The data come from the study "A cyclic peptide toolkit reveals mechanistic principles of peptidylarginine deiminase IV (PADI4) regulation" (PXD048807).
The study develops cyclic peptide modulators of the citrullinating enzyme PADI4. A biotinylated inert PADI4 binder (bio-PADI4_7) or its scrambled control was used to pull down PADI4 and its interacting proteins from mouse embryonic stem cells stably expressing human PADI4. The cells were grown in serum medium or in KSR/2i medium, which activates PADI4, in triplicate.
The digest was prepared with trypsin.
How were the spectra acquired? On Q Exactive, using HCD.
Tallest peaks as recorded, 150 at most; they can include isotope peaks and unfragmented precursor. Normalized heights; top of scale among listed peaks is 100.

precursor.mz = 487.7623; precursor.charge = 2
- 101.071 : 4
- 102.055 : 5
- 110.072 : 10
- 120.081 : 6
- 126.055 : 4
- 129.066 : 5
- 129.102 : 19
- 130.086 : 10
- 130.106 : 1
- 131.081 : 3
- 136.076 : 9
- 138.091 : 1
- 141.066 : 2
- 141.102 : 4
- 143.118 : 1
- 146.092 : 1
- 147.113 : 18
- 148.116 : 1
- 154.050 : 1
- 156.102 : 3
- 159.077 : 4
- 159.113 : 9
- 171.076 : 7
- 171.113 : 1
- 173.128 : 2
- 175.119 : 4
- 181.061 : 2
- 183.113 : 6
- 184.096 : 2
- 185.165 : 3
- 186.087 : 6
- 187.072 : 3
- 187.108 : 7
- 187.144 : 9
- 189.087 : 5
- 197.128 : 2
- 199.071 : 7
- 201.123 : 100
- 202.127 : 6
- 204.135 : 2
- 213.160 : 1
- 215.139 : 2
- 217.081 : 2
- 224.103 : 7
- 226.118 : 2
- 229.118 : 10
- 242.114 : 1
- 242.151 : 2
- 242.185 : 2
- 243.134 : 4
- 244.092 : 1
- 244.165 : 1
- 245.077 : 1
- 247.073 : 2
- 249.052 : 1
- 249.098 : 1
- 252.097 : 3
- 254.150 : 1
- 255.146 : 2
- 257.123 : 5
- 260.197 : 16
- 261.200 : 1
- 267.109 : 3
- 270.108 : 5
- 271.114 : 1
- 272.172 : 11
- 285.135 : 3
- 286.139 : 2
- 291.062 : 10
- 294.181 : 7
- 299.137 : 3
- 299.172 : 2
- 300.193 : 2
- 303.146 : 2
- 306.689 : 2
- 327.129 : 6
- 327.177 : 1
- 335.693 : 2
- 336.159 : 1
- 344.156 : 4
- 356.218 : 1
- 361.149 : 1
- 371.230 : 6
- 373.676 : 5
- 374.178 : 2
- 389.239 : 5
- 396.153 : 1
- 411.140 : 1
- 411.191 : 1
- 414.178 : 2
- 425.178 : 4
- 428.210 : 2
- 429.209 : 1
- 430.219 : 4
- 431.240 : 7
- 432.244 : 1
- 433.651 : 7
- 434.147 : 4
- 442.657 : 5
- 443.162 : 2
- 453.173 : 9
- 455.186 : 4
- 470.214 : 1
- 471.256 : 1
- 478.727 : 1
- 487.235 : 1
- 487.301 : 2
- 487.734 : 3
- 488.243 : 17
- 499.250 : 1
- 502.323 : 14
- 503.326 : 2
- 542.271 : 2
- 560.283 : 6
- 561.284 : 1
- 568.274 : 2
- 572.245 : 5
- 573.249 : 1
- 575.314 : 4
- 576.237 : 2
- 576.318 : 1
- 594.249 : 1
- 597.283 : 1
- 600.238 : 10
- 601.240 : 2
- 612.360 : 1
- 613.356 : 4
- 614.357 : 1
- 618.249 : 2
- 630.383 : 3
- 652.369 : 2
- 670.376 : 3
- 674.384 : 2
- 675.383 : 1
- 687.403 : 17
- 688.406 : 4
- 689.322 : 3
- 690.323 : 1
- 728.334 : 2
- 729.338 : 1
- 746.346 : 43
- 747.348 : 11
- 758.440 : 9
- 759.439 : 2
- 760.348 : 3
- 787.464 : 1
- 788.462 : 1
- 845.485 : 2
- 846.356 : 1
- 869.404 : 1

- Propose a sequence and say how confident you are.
  ESAGQLELK
Confidence: 99%

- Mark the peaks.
  147.113 y1
260.197 y2
389.239 y3
502.323 y4
630.383 y5
687.403 y6
758.440 y7
217.081 b2
129.102 y1-H2O
130.086 y1-NH3
242.185 y2-H2O
371.230 y3-H2O
613.356 y5-NH3
306.689 y5-H2O++
670.376 y6-NH3
335.693 y6-NH3++
199.071 b2-H2O
270.108 b3-H2O
327.129 b4-H2O
455.186 b5-H2O
568.274 b6-H2O
102.055 a1
189.087 a2
257.123 int(AGQ)
299.172 int(GQL)
344.156 int(SAGQ)
356.218 int(LEL)
101.071 imm(Q)
130.106 y1-H2O iso1
148.116 y1 iso1
261.200 y2 iso1
271.114 b3-H2O iso1
503.326 y4 iso1
614.357 y5-NH3 iso1
688.406 y6 iso1
759.439 y7 iso1

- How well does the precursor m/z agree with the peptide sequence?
  Since the calculated m/z is 487.7613, the error works out to +2.1 ppm.